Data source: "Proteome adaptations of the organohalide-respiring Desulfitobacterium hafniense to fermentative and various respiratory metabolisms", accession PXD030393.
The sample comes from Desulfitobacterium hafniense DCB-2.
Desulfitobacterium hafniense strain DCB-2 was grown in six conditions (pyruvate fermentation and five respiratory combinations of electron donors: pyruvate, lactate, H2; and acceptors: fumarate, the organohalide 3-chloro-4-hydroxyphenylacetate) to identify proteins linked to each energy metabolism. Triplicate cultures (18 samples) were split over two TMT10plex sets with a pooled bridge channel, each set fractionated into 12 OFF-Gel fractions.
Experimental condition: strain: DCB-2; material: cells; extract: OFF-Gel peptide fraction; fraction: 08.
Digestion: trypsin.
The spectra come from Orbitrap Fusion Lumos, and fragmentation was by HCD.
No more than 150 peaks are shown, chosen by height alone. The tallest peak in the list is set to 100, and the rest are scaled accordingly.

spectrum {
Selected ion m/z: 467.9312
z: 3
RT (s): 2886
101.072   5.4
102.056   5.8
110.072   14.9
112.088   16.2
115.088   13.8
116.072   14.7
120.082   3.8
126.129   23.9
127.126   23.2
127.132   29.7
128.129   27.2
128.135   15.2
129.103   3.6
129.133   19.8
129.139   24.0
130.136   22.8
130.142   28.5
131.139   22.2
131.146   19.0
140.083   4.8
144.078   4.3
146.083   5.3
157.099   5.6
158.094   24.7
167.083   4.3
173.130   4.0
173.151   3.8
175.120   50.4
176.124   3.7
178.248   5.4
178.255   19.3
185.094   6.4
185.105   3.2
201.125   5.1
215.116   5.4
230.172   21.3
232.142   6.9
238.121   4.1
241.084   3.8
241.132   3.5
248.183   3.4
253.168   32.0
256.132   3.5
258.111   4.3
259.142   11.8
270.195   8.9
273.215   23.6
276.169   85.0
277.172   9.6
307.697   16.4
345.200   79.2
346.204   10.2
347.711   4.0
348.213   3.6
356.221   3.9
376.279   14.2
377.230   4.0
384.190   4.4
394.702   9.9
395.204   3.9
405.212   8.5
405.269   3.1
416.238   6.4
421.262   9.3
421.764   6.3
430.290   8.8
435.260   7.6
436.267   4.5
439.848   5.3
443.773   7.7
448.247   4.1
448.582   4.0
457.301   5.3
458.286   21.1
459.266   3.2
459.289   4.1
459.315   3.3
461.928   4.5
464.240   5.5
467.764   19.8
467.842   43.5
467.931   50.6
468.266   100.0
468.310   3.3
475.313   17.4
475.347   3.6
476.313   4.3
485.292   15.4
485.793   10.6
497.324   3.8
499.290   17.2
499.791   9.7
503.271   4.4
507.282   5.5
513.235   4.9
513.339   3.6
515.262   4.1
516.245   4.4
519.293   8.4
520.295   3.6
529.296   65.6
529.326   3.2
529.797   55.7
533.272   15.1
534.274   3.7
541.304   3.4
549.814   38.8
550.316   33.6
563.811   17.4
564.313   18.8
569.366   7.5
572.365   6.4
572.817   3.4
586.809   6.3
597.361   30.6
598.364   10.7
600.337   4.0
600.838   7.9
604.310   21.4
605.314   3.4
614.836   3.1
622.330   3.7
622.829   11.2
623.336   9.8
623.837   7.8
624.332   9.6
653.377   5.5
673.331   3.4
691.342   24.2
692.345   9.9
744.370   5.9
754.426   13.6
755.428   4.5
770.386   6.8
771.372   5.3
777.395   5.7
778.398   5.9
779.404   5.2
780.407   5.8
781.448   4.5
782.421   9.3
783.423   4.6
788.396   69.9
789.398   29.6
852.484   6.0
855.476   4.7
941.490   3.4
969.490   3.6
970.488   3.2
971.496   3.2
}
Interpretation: [TMT6plex]-DLRPSAQETR
Assignment confidence: firm
Other contenders: none in contention
Mods: a TMT 6/10/11-plex tag on the N-terminus; Molecular formula: C55[13C]4H101N18[15N]O20; Calculated mass: 1400.7575 Da; Precursor mass error: +10.2 ppm; Share of listed intensity explained: 62%; Bonds covered: 9 of 9; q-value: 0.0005; Protein match: Addiction module antitoxin, RelB/DinJ family (Dhaf_0577, B8FUZ7); Measured neutral mass: 1400.772 Da; Specificity: one end was not made by the enzyme; Order not shown by the fragments: none
Peak annotations: 276.17 (y2); 345.20 (b1); 788.40 (y7); 529.30 (y9 2+); 529.80 (y9 2+ isotope); 467.93 (p 3+); 175.12 (y1); 597.36 (b3-NH3); 127.13 (tag reporter); 789.40 (y7 isotope); 130.14 (tag reporter); 128.13 (tag reporter); 158.09 (y1-NH3); 691.34 (y6); 129.14 (tag reporter); 126.13 (tag reporter); 127.13 (tag reporter); 130.14 (tag reporter); 131.14 (tag reporter); 604.31 (y5); 230.17 (cleaved tag); 458.29 (b2); 129.13 (tag reporter); 131.15 (tag reporter); 564.31 (b8 2+ isotope); 563.81 (b8 2+); 499.29 (b7 2+); 307.70 (b3 2+); 112.09 (Imm-R-NH3); 128.14 (tag reporter); 533.27 (y4); 259.14 (y2-NH3); 598.36 (b3-NH3 isotope); 346.20 (b1 isotope); 394.70 (y7 2+); 692.35 (y6 isotope); 499.79 (b7 2+ isotope); 277.17 (y2 isotope); 270.20 (int(LR)); 430.29 (a2); 405.21 (y3); 435.26 (b6 2+); 770.39 (y7-H2O); 185.09 (int(PS)); 852.48 (b6-NH3); 102.06 (Imm-E); 157.10 (int(PS-CO)); 464.24 (y8-NH3 2+); 101.07 (Imm-Q); 771.37 (y7-NH3); 513.24 (int(PSAQE)); 781.45 (b5-NH3); 461.93 (p-H2O 3+); 384.19 (int(PSAQ)); 516.25 (y4-NH3); 167.08 (int(PS-H2O)); 258.11 (int(QE)); 238.12 (int(PSA-H2O)); 515.26 (y4-H2O); 459.29 (b2 isotope); 347.71 (b4-NH3 2+); 395.20 (y7 2+ isotope); 356.22 (b4 2+); 534.27 (y4 isotope); 176.12 (y1 isotope); 348.21 (b4-NH3 2+ isotope); 256.13 (int(PSA)); 673.33 (y6-H2O); 605.31 (y5 isotope)